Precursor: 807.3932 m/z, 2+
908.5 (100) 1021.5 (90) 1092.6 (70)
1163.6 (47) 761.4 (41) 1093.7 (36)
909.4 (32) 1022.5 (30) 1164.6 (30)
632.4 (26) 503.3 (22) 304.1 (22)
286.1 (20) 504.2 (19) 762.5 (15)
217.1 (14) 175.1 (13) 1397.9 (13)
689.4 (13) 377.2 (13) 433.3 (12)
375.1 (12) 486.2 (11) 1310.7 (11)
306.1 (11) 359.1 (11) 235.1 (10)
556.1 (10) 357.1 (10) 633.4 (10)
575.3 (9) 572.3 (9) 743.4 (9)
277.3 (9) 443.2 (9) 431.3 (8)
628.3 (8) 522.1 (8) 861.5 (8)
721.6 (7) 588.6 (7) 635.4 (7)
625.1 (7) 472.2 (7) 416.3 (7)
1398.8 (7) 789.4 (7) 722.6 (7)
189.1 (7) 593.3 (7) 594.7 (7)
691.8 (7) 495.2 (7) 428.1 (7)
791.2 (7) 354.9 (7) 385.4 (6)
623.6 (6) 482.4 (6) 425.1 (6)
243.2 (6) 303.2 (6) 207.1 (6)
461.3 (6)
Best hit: SESFAALFEESLQR
P(correct): 0.99
Lower-ranked matches: none in contention
Modified residues: none
Molecular formula: C71H108N18O25
Calculated monoisotopic mass: 1612.7733 Da
Intensity explained: 71%
Residues the ladder does not order: S1-E2
Labelled peaks: 175.1 [y1]; 189.1 [a2]; 217.1 [b2]; 286.1 [b3-H2O or y2-NH3]; 303.2 [y2]; 304.1 [b3]; 416.3 [y3]; 433.3 [b4-H2O]; 486.2 [y4-NH3]; 503.3 [y4]; 522.1 [b5]; 575.3 [b6-H2O]; 593.3 [b6]; 632.4 [y5]; 633.4 [y5 iso1]; 743.4 [y6-H2O]; 761.4 [y6]; 762.5 [y6 iso1]; 908.5 [y7]; 909.4 [y7 iso1]; 1021.5 [y8]; 1022.5 [y8 iso1]; 1092.6 [y9]; 1093.7 [y9 iso1]; 1163.6 [y10]; 1164.6 [y10 iso1]; 1310.7 [y11]; 1397.9 [y12]; 1398.8 [y12 iso1]

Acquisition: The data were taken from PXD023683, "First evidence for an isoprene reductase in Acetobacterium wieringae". Recorded for this sample: organism: enrichment culture (Acetobacterium wieringae and Comamonas sp.); material: cells; medium: H2/bicarbonate minimal medium; treatment: no isoprene; time: 10 days. Digestion of the proteins employed trypsin. Fragmentation by HCD; spectra measured on Orbitrap Fusion Lumos. MS2 resolution: low (0.5 m/z tolerance).